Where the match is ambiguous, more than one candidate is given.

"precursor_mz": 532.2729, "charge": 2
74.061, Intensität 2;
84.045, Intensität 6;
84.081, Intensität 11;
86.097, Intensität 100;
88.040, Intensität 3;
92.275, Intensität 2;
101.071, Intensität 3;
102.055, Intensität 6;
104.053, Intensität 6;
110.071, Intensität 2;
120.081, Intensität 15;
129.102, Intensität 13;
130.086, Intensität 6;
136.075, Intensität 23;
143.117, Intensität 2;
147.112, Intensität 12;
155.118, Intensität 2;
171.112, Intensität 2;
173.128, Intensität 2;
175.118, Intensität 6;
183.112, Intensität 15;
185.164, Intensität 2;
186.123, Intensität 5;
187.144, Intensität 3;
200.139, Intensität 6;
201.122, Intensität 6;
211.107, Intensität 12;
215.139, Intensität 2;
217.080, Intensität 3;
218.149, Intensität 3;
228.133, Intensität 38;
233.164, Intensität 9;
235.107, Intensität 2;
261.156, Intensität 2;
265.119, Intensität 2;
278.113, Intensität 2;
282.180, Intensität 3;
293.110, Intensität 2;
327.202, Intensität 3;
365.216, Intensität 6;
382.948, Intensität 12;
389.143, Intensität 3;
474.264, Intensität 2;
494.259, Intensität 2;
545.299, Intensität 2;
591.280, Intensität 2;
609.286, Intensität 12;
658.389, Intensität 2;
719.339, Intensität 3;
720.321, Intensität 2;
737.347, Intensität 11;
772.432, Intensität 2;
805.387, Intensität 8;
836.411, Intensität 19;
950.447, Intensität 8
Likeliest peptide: LNVQDEFAK [firm, 99%]
Error: -3.1 ppm
Matched intensity: 70%
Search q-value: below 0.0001
Protein: V-type h-ATPase subunit (THAPSDRAFT_29117, B8C6R8)
Order taken from the database: none
Annotated peaks:
  147.112 y1
  218.149 y2
  365.216 y3
  494.259 y4
  609.286 y5
  737.347 y6
  836.411 y7
  950.447 y8
  228.133 b2
  327.202 b3
  129.102 y1-18
  130.086 y1-17
  201.122 y2-17
  591.280 y5-18
  719.339 y6-18
  720.321 y6-17
  211.107 b2-17
  200.139 a2
  84.045 immonium E-18
  84.081 immonium K-17
  86.097 immonium L/I
  88.040 immonium D
  101.071 immonium Q
  102.055 immonium E
  120.081 immonium F

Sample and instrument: Recorded for this sample: organism: Thalassiosira pseudonana; strain: CCMP1335; material: whole cells; treatment: zinc added (no cobalt); time: log phase; medium: EDTA-buffered trace metal seawater medium. The enzyme used for digestion was trypsin. Mass spectrometer: Q Exactive.